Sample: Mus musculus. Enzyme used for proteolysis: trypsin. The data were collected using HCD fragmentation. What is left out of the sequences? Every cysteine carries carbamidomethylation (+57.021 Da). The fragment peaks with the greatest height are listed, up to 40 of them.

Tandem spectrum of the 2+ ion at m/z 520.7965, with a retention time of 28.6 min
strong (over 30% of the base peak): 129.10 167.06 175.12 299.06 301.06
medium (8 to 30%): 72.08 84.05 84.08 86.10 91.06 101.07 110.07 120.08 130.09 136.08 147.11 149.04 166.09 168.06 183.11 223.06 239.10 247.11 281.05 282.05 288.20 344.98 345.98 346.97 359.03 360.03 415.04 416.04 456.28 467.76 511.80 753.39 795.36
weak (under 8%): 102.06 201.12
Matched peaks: 84.05 imm(E-H2O), 86.10 imm(L/I), 101.07 imm(Q), 102.06 a1+, 175.12 y1+, 288.20 y2+, 456.28 y7++, 511.80 p-H2O++, 753.39 b6+
Suggested sequence: ERLPQEIR
Confidence: strong
Could also be: none close
Modified residues: none
Formula: C44H77N15O14
Monoisotopic mass: 1039.5774 Da
Mass error: +1.0 ppm
Intensity explained: 18%
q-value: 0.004
Neutral mass: 1039.578 Da